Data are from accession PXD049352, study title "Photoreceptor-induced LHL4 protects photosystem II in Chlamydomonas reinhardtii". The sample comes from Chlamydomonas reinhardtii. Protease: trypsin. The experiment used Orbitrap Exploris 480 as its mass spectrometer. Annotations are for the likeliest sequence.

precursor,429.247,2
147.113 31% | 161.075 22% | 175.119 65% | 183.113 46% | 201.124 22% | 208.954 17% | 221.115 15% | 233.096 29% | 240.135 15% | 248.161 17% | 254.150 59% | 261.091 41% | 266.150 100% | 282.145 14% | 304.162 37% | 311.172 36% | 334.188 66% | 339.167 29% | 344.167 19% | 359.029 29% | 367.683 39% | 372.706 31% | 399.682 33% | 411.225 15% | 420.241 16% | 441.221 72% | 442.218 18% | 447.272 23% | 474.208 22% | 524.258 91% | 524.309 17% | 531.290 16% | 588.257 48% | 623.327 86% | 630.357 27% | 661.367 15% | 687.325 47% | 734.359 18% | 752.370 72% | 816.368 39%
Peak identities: none made
Leading candidate: not identified